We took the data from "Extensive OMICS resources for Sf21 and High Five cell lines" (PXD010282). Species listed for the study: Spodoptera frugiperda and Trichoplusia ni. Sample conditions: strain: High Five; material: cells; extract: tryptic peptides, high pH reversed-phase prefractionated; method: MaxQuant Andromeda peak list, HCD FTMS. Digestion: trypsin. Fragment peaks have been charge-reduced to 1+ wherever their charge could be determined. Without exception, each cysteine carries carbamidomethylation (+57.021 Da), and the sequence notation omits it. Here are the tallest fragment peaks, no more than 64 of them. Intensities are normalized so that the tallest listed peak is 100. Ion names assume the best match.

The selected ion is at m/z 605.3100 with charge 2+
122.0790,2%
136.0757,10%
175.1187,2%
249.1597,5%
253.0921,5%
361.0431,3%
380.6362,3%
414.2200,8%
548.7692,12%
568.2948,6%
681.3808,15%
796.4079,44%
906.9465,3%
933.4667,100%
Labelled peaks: y1 (175.1187), y4 (568.2948), y5 (681.3808), y6 (796.4079), y7 (933.4667), y8 2+ (548.7692), a2 (249.1597), internal HD (253.0921), imm(Y) (136.0757)
Best hit: LYHDLQQHR, 99%
Molecular formula: C53H80N18O15; Calculated mass: 1208.6051 Da; Error: +0.3 ppm; Matched intensity: 91%; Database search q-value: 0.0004; Measured neutral mass: 1208.605 Da; Residues the ladder does not order: Q6-H8